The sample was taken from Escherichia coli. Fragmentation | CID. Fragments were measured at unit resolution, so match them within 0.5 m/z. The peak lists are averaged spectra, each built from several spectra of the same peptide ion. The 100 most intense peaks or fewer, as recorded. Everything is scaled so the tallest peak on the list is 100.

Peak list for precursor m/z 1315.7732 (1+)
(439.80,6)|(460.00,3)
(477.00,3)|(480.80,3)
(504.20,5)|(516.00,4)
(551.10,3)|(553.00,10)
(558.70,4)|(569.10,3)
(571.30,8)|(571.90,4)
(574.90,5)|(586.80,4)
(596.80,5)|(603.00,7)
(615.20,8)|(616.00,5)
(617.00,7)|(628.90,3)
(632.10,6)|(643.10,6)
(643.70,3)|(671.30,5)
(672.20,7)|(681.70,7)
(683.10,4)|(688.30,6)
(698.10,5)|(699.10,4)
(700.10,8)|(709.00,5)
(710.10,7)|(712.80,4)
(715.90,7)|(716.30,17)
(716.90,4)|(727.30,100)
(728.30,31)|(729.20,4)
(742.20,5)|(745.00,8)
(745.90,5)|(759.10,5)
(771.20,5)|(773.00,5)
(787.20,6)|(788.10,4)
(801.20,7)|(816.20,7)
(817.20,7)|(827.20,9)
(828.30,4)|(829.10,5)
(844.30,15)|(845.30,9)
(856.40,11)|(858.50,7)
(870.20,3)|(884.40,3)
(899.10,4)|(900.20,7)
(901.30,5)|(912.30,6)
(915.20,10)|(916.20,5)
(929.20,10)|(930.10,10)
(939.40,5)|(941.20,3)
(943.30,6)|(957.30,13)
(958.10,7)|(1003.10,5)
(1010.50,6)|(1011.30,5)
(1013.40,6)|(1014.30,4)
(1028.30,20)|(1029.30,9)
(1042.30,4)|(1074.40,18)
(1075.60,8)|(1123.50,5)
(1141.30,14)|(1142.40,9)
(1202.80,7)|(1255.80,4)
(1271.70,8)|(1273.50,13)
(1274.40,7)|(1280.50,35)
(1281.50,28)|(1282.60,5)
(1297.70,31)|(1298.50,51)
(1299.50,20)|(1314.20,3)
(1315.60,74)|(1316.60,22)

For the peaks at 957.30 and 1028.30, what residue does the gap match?
Peak-to-peak difference 71.00; matches alanine (A), residue mass 71.04.

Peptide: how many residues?
12 residues long.

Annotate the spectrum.
y7 = 727.30, y7 iso1 = 728.30, b8 = 844.30, b8 iso1 = 845.30, y8 = 856.40, b9 = 957.30, b10 = 1028.30, b10 iso1 = 1029.30, y10 = 1074.40, y10 iso1 = 1075.60, p-H2O = 1297.70, p-NH3 = 1298.50

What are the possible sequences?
{"LQAFEGVVIAIR": 0.99}